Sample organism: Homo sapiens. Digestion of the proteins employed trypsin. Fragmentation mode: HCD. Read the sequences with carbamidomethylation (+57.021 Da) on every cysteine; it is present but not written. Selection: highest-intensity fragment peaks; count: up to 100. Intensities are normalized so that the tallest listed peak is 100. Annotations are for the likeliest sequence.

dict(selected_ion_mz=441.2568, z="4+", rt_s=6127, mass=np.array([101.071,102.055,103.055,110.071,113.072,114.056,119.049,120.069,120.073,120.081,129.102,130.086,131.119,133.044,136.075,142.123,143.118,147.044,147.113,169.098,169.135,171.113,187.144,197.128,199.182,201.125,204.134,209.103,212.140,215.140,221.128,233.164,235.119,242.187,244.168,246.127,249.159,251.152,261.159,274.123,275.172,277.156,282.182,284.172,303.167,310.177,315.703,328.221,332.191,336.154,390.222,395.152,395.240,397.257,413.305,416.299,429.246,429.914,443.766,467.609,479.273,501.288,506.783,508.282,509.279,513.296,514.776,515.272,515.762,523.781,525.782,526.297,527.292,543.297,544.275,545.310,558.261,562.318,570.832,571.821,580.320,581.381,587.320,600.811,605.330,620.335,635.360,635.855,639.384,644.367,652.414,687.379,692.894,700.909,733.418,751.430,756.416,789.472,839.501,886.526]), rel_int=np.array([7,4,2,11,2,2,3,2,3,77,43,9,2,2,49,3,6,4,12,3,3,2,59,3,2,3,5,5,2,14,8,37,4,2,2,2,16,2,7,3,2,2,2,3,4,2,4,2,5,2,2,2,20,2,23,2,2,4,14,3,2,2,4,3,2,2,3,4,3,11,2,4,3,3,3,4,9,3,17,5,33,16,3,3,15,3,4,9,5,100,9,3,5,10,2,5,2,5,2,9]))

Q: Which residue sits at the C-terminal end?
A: Lysine (K).

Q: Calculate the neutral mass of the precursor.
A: The value is 1760.998 Da, the product of (m/z − 1.00728) and 4.

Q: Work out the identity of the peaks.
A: {"y1 +K": 147.113, "y3 +LR": 416.299, "y10++": 570.832, "y11++ +F": 644.367, "y11+++": 429.914, "y12++ +I": 700.909, "y12+++": 467.609, "y13++ +T": 751.430, "y13+++": 501.288, "b2 +FI": 261.159, "b11++": 605.330, "y1-H2O": 129.102, "y1-NH3": 130.086, "y10-NH3++": 562.318, "y11-H2O++": 635.360, "y11-NH3++": 635.855, "a2": 233.164, "internal-ITI": 328.221, "H immonium": 110.071, "F immonium": 120.081}

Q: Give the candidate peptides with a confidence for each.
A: FITIFGTRSVSHLRK
Estimated probability: 98%